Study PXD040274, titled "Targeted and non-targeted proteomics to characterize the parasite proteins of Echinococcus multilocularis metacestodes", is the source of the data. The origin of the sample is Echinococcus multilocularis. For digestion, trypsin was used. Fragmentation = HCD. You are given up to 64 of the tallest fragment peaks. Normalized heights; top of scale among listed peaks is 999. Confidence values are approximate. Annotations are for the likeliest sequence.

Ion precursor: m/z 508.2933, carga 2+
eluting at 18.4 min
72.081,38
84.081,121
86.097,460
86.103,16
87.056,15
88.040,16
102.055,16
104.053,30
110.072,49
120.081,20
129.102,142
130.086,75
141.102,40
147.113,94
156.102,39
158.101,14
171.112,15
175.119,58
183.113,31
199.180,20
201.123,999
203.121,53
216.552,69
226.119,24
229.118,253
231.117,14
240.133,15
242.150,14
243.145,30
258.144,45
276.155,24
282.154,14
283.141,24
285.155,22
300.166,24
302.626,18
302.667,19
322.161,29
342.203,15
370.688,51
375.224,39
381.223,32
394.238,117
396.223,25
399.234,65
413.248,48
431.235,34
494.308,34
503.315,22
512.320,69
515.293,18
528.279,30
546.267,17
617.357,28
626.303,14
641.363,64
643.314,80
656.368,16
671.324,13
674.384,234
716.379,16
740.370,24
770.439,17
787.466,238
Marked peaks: 147.113 -> y1 +K; 276.155 -> y2 +E; 375.224 -> y3 +V; 503.315 -> y4 +K; 617.357 -> y5 +N; 674.384 -> y6 +G; 787.466 -> y7 +L; 394.238 -> y7²⁺; 229.118 -> b2 +DI; 342.203 -> b3 +L; 641.363 -> b6 +GNK; 129.102 -> y1-H2O; 130.086 -> y1-NH3; 258.144 -> y2-H2O; 656.368 -> y6-H2O; 770.439 -> y7-NH3; 88.040 -> a1; 201.123 -> a2; 171.112 -> int. LG; 243.145 -> int. NK; 285.155 -> int. LGN; 300.166 -> int. GNK; 399.234 -> int. GNKV; 413.248 -> int. LGNK; 72.081 -> imm V; 84.081 -> imm K-NH3; 86.097 -> imm L/I; 87.056 -> imm N; 102.055 -> imm E
Possible peptides:
  DILGNKVEK - 99%
Modified residues: none; Error: +1.1 ppm; Share of listed intensity explained: 76%; Backbone bonds with an ion: 7 of 8; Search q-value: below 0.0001; Protein's organism: Echinococcus multilocularis; Order taken from the database: D1-I2